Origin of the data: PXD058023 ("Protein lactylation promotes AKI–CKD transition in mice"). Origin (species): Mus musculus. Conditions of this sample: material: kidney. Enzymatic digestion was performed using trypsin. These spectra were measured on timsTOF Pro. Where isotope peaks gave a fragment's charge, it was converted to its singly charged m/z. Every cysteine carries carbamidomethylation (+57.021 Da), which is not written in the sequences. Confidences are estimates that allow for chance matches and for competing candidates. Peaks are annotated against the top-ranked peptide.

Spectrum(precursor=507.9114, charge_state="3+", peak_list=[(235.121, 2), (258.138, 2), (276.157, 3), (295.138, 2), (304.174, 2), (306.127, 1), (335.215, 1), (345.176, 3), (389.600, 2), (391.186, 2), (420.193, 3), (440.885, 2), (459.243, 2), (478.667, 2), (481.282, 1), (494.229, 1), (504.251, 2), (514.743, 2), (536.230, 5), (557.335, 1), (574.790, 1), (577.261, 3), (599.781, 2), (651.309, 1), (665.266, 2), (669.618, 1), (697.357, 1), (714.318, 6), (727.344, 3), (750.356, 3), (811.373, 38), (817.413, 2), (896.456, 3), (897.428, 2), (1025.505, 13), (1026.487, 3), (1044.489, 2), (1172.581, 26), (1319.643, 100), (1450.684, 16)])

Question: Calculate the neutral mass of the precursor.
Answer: The expression (m/z − 1.00728) × 3 evaluates to 1520.712 Da.

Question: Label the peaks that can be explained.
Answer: 1319.643 y9 | 811.373 y6 | 1172.581 y8 | 1450.684 y10 | 1025.505 y7 | 714.318 y5 | 276.157 y2 | 577.261 y4 | 665.266 internal PHWDE | 504.251 y7-H2O 2+ | 235.121 internal PH | 391.186 y3

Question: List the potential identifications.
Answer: AMFFK[+86.0368]PHWDEK
Est. probability: 90%

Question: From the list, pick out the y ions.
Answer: y2, y3, y4, y5, y6, y7, y8, y9 and y10.

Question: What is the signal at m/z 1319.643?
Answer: The peak at m/z 1319.643 is assigned to y9, which represents the last 9 residues (FFKPHWDEK), charge 1+.